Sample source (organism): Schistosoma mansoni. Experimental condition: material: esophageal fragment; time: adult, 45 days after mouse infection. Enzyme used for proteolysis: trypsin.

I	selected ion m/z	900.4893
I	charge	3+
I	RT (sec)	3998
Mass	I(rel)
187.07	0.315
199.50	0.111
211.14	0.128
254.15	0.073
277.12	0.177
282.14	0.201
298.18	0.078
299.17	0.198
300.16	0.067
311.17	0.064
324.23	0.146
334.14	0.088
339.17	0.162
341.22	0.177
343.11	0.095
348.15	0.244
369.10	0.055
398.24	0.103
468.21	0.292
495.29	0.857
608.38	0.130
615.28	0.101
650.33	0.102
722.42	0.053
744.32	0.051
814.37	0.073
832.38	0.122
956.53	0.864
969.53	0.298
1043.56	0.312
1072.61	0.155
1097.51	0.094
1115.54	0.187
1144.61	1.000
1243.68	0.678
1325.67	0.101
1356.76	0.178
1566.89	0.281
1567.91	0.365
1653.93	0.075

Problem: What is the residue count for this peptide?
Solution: 26 amino acid residues.

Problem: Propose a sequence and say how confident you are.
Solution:
* QGIGEFEAITSPLLVTSPHNLPGPPK (0.99)

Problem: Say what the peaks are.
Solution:
187.07	internal GE
211.14	internal PL
277.12	internal EF
282.14	b3-NH3
298.18	internal SPL
299.17	b3
300.16	internal IGE
324.23	internal PLL
334.14	internal GEF
339.17	b4-NH3
341.22	y3
348.15	internal FEA
398.24	y4
468.21	b5-NH3
495.29	y5
608.38	y6
615.28	b6-NH3
722.42	y7
744.32	b7-NH3
814.37	b8-H2O
832.38	b8
956.53	y9
1043.56	y10
1115.54	b11-H2O
1144.61	y11
1243.68	y12
1325.67	b13-H2O
1356.76	y13
1566.89	y15
1653.93	y16

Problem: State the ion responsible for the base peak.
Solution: The identity of the m/z 1144.61 peak is y11: the last 11 residues (TSPHNLPGPPK), charge 1+.